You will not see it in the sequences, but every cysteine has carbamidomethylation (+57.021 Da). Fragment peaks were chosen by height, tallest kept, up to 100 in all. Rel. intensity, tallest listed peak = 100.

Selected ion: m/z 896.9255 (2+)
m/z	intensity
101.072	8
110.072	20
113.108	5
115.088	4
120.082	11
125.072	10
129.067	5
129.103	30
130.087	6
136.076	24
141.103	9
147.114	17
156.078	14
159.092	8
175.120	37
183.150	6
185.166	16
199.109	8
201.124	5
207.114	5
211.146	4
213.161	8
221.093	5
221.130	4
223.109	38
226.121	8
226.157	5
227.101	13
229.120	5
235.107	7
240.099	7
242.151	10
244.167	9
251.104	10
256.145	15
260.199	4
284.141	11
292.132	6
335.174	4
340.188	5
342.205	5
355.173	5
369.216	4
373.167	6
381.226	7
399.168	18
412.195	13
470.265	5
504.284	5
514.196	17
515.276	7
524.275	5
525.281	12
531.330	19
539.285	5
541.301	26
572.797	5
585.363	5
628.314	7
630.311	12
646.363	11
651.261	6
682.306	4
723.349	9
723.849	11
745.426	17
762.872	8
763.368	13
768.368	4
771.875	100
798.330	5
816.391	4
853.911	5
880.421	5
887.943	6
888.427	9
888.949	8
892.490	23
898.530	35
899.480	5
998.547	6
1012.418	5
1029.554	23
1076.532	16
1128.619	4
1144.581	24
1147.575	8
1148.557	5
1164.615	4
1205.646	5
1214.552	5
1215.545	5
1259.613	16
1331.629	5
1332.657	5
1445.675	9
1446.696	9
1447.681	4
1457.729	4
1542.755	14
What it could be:
#1 SYPWDDHFVDEVKR - very high, 99%
Theoretical neutral mass: 1791.8216 Da; Cleavages seen: 10 of 13; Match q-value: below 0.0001; From protein: Ptr22p (PTR22, Q59ST2); Protein's organism: Candida albicans; Observed mass: 1791.836 Da; Residues whose order the peaks leave open: S1-Y2, E11-K13
Marked peaks: 110.072 is H immonium, 120.082 is F immonium, 136.076 is Y immonium, 159.092 is W immonium, 175.120 is y1+, 201.124 is EV-CO internal, 223.109 is a2+, 229.120 is EV internal, 251.104 is b2+, 256.145 is PW-CO internal, 284.141 is PW internal, 399.168 is PWD internal, 514.196 is PWDD internal, 515.276 is y8++, 531.330 is y4+, 572.797 is y9++, 630.311 is y10++, 646.363 is y5+, 651.261 is PWDDH internal, 723.349 is y11++, 723.849 is y11++ isotope, 745.426 is y6+, 762.872 is y12-H2O++, 763.368 is y12-NH3++, 771.875 is y12++, 798.330 is PWDDHF internal, 892.490 is y7+, 1029.554 is y8+, 1144.581 is y9+, 1259.613 is y10+, 1445.675 is y11+, 1542.755 is y12+

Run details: Taxon: Candida albicans. Recorded for this sample: material: isolated mitochondria; extract: FASP trypsin digest. The peptides come from proteins digested with trypsin. Fragment spectra were generated by HCD and measured on LTQ Orbitrap Elite.